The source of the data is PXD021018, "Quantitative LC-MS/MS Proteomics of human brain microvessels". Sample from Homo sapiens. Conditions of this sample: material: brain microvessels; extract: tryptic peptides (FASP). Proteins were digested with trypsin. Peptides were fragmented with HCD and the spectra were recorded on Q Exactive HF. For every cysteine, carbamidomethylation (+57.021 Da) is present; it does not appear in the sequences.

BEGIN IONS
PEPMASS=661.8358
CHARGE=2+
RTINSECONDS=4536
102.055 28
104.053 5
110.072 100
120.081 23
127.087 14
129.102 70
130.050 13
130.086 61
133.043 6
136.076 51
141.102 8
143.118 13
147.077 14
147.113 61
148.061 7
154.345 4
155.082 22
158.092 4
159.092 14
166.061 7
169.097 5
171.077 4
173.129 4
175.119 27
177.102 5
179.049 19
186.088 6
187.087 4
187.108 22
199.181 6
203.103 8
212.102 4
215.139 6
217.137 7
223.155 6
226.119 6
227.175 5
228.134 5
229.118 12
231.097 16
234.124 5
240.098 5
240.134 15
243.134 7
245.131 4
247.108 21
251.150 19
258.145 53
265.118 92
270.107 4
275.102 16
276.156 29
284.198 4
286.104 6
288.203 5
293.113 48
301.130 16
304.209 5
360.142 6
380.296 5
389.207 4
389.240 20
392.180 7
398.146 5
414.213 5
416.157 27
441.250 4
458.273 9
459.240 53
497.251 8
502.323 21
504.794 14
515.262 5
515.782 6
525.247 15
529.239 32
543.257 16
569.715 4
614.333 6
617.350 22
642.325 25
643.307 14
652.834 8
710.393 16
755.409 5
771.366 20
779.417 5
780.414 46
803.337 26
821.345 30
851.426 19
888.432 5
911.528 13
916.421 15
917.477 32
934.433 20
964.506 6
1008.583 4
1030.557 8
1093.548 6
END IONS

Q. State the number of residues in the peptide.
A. It contains 10 residues.

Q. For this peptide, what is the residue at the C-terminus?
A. K, lysine.

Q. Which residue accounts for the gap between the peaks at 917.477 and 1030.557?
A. The distance between the peaks is 113.080, which fits the residue mass of leucine or isoleucine (L/I), 113.084.

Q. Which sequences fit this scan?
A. EYIHYDLLEK
Assignment confidence: 99%

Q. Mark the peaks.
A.
- 147.11: y1+ +K
- 276.16: y2+ +E
- 389.24: y3+ +L
- 502.32: y4+ +L
- 617.35: y5+ +D
- 780.41: y6+ +Y
- 917.48: y7+ +H
- 459.24: y7++
- 1030.56: y8+ +I
- 515.78: y8++
- 293.11: b2+ +EY
- 543.26: b4+ +IH
- 821.35: b6+ +YD
- 934.43: b7+ +L
- 129.10: y1-H2O+
- 130.09: y1-NH3+
- 258.15: y2-H2O+
- 275.10: b2-H2O+
- 525.25: b4-H2O+
- 803.34: b6-H2O+
- 916.42: b7-H2O+
- 102.06: a1+
- 265.12: a2+
- 515.26: a4+
- 652.83: precursor-H2O++
- 199.18: int. LL-CO
- 215.14: int. LE-CO
- 223.16: int. IH-CO
- 227.18: int. LL
- 229.12: int. DL
- 243.13: int. LE
- 251.15: int. IH
- 301.13: int. HY
- 392.18: int. YDL
- 414.21: int. YIH
- 416.16: int. HYD
- 529.24: int. IHYD
- 110.07: imm H
- 136.08: imm Y

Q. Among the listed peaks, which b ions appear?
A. b2, b4, b6 and b7.

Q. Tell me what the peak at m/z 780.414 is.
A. m/z 780.414: y6+, the last 6 residues (YDLLEK), charge 1+.

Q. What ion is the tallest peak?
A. Assignment for m/z 110.072: imm H, i.e. the immonium ion of histidine.

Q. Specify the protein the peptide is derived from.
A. Aconitate hydratase, mitochondrial (ACO2, Q99798), residues 41 to 50.